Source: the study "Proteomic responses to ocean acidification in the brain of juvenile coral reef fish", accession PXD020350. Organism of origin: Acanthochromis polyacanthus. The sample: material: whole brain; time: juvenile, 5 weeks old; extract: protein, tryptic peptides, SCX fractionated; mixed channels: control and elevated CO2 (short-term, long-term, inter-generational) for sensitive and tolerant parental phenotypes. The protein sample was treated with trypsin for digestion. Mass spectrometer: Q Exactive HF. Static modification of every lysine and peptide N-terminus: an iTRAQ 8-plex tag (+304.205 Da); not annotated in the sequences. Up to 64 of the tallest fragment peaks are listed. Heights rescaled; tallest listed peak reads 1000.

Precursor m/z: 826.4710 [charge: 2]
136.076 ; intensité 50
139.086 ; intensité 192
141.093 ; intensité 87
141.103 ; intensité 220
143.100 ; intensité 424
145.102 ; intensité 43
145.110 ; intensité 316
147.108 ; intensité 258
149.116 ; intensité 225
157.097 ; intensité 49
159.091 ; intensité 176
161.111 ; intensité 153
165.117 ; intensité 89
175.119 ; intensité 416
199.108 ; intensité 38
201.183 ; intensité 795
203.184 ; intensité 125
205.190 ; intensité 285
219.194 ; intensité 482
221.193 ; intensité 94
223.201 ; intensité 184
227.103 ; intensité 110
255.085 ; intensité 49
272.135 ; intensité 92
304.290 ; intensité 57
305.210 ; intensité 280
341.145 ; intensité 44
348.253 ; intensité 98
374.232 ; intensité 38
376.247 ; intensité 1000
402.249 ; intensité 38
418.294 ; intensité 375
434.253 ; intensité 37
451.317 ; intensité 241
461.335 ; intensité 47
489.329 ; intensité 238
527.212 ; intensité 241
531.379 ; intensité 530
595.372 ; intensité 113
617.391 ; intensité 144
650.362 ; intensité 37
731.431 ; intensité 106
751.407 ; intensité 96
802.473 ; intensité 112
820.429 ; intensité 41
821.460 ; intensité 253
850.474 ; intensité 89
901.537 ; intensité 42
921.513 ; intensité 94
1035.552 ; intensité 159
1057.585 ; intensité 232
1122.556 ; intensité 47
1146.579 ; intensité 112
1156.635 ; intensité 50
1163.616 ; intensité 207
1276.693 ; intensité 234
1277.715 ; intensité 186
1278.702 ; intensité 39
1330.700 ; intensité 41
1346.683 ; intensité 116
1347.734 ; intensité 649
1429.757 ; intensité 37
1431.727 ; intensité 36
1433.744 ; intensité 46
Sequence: ALQNAVTTFLNR (near certain)
Elemental formula: C66[13C]7H122N21[15N]O21; Theoretical neutral mass: 1650.9360 Da; Precursor mass error: -5.2 ppm; Matched intensity: 32%; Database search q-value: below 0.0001; Protein match: Hepatocyte growth factor-regulated tyrosine kinase substrate (A0A3Q1F848)
Interpreted peaks: 175.12 is y1, 272.14 is y2-NH3, 305.21 is tag ion, 348.25 is a1, 376.25 is b1, 402.25 is y3, 461.34 is a2, 489.33 is b2, 617.39 is b3, 650.36 is y5, 731.43 is b4, 751.41 is y6, 802.47 is b5, 850.47 is y7, 901.54 is b6, 921.51 is y8, 1035.55 is y9, 1146.58 is y10-NH3, 1163.62 is y10, 1276.69 is y11